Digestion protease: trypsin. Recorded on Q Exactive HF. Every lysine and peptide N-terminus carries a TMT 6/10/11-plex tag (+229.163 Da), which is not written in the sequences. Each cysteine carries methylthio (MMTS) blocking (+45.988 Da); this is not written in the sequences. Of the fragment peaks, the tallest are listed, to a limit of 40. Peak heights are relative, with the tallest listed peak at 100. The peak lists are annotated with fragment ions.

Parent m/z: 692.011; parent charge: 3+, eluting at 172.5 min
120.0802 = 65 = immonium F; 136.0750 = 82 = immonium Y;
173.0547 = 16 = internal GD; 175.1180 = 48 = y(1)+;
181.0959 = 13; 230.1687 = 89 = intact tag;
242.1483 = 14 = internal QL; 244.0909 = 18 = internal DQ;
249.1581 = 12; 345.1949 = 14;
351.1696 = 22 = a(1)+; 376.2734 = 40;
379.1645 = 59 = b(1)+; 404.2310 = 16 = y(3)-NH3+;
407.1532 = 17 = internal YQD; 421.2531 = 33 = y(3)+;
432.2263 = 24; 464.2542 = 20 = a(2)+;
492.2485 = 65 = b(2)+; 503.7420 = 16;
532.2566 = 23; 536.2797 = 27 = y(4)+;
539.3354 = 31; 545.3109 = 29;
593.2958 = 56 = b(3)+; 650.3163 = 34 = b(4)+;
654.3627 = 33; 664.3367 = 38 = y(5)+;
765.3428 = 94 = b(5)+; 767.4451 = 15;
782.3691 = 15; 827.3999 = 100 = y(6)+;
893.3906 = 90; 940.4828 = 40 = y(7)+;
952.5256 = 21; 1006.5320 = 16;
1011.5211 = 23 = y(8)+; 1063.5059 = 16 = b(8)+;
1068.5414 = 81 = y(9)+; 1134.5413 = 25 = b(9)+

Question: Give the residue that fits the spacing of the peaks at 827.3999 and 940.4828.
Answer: The gap is 113.0829, which matches leucine or isoleucine (L/I), residue mass 113.0841.

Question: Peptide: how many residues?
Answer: Its length is 16 residues.

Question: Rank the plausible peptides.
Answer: CITGDQLGALYQDFVR - 99%
Probably mixed in: DSIFSNLIGQLDYK/3 at m/z 691.05, with y(1)+ 376.27, b(2)+ 432.23, y(2)+ 539.34, b(3)+ 545.31, y(3)+ 654.36, y(4)+ 767.45, y(6)+ 952.53, b(7)+ 1006.53